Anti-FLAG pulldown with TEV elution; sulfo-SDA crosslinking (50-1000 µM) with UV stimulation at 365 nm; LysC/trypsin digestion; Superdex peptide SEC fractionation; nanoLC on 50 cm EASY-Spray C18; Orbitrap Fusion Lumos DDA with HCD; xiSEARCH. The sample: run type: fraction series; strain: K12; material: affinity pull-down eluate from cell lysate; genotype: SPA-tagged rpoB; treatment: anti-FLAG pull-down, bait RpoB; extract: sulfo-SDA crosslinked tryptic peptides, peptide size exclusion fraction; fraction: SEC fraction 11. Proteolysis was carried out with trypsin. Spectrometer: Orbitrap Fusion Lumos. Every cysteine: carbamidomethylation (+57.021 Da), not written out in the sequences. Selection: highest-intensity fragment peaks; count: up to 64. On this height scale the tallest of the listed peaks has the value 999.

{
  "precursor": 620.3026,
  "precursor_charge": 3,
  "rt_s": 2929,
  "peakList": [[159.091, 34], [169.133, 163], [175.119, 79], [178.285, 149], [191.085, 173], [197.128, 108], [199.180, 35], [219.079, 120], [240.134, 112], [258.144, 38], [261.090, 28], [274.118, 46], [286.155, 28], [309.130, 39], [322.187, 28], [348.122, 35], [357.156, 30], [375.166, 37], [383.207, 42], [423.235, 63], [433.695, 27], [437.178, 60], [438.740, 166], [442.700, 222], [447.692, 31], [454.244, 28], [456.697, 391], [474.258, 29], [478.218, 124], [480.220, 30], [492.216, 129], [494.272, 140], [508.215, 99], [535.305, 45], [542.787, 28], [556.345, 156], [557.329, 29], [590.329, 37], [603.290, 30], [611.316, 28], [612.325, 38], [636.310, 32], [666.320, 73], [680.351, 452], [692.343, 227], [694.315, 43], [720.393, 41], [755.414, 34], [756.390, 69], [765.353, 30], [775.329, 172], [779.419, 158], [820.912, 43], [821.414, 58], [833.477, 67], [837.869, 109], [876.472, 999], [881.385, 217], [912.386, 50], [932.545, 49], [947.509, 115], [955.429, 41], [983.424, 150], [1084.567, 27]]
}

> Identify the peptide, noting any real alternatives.
SMEKPSDHAPVWATFR
Conf.: very high

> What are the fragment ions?
876.472: y7; 680.351: y5; 456.697: b8^2+; 692.343: y12^2+; 191.085: a2; 775.329: b7; 438.740: y7^2+; 169.133: int. PV-CO; 779.419: y6; 983.424: b9; 494.272: y4; 492.216: b9^2+; 219.079: b2; 947.509: y8; 240.134: int. EK-H2O; 197.128: int. PV; 508.215: int. PSDHA; 175.119: y1; 756.390: y13^2+; 423.235: y3; 437.178: int. PSDH; 821.414: y14^2+ isotope; 912.386: b8; 820.912: y14^2+; 383.207: int. PVW; 955.429: a9; 258.144: int. EK; 348.122: b3; 159.091: immonium W; 447.692: b8-H2O^2+; 474.258: y8^2+; 454.244: int. APVW; 286.155: int. VW; 261.090: int. ME; 322.187: y2; 542.787: y9^2+; 1084.567: y9

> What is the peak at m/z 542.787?
m/z 542.787 represents y9^2+, namely the last 9 residues (HAPVWATFR), charge 2+.